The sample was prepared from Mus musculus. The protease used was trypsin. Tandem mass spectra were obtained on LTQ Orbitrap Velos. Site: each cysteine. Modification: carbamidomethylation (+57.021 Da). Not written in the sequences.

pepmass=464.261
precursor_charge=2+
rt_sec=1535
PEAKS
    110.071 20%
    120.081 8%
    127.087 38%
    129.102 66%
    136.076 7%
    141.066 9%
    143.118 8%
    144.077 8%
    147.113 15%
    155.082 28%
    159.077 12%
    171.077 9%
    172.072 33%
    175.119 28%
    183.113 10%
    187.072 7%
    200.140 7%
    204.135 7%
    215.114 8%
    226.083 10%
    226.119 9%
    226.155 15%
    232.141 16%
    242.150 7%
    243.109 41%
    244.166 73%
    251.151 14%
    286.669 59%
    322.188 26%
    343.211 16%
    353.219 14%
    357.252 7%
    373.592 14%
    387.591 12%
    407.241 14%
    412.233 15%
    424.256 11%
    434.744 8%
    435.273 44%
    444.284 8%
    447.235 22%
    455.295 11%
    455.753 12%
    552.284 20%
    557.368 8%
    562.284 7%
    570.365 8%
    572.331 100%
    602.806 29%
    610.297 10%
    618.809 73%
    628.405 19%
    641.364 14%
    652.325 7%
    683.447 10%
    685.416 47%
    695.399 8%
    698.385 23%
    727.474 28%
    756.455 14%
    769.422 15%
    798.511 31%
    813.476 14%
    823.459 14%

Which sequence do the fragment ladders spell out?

Precursor m/z = 464.261, charge = 2+, neutral mass = 926.507 Da.

y ions read from the C-terminal end; the starting point is water plus a proton (19.018):
y1 175.119: +156.101 = R
y2 322.188: +147.069 = F
y3 435.273: +113.085 = L/I
y4 572.331: +137.058 = H
y5 685.416: +113.085 = L/I
y6 756.455: +71.039 = A
y7 813.476: +57.021 = G
From the last y ion up to MH+: 114.04 = N

The b series is read from the N-terminus and starts from a proton (1.007):
b2 172.072: +171.065 = a gap consistent with G + N
b3 243.109: +71.037 = A

Calculated mass 926.509 Da; matched peptide NGAIHIFR. Note that the steps do not separate L from I.

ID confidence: 0.99
Ions assigned:
110.071 imm(H)
120.081 imm(F)
144.077 a2
172.072 b2
175.119 y1
215.114 a3
226.083 b3-NH3
242.150 GAI internal
243.109 b3
286.669 y4++
322.188 y2
343.211 y5++
407.241 y7++
435.273 y3
455.753 precursor-NH3++
572.331 y4
685.416 y5
756.455 y6
813.476 y7
Another precursor seems to contribute: KAVAISLPK, 2+, precursor 463.81. Ions: y1 147.113, b2 200.140, y2 244.166, y3 357.252, y4 444.284, y5 557.368, b6 570.365, y6 628.405, b7 683.447, y7 727.474, y8 798.511